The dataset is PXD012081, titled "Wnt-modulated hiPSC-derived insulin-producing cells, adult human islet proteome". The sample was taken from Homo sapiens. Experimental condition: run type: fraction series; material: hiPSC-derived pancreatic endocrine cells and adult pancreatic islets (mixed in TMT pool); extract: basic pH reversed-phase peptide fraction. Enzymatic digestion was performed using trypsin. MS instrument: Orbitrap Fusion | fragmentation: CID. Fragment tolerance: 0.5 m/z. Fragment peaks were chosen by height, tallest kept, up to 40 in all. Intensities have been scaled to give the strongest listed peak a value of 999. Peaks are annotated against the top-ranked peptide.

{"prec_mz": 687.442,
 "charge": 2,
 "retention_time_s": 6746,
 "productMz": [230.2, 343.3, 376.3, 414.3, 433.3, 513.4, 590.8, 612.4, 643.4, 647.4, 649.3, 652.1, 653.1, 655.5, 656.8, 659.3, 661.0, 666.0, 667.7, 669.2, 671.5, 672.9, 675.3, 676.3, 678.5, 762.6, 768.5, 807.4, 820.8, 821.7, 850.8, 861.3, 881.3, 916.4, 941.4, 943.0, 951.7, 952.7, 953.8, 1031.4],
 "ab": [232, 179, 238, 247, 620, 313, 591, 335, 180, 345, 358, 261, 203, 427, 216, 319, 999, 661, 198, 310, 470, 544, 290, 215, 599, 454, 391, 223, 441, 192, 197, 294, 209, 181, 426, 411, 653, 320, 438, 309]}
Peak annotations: {"343.3": "b1+", "376.3": "y1+", "414.3": "b2+", "433.3": "y2+", "513.4": "b3+", "612.4": "b4+", "649.3": "y4+", "678.5": "precursor-H2O++", "762.6": "y5+", "861.3": "y6+", "941.4": "b7+", "1031.4": "y8+"}
Proposed peptides:
* [TMT6plex]-IAVVLTDGK[TMT6plex]: very likely, 95%
Theoretical neutral mass: 1372.8695 Da
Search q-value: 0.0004
Source protein: Collagen alpha-1(XXI) chain (COL21A1, Q96P44)
Location: 138-146
Organism: Homo sapiens
Precursor neutral mass: 1372.869 Da
Stretches of unproven order: T6-D7